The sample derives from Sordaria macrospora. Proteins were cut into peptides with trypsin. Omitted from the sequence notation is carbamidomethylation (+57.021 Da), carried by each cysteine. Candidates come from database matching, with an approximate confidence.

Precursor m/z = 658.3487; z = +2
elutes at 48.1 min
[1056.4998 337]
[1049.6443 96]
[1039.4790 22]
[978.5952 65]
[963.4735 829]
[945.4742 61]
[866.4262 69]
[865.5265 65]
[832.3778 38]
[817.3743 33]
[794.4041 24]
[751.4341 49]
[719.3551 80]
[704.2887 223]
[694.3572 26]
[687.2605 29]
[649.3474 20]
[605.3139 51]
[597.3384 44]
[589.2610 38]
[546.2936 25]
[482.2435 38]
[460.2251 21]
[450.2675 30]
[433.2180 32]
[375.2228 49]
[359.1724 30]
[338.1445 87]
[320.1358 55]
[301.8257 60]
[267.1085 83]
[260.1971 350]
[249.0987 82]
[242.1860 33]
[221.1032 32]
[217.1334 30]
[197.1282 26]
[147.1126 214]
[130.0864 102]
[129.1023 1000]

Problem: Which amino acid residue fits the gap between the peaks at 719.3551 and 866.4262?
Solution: The distance between the peaks is 147.0711, which fits the residue mass of phenylalanine (F), 147.0684.

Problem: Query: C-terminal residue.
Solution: K, that is, lysine.

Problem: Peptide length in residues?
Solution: It contains 11 residues.

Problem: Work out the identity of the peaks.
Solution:
129.1023  y1-18
130.0864  y1-17
147.1126  y1
197.1282  a2
242.1860  y2-18
260.1971  y2
359.1724  PFN internal
375.2228  y3
450.2675  b4
482.2435  y8^2
546.2936  y9^2
589.2610  PFNTE internal
597.3384  b5
605.3139  y5
649.3474  precursor-18^2
694.3572  b6-17
704.2887  PFNTED internal
719.3551  y6
866.4262  y7
945.4742  y8-18
963.4735  y8
1039.4790  b9-17
1056.4998  b9

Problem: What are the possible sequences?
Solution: (pyro)-QLKPFNTEDIK [very strong, 99%]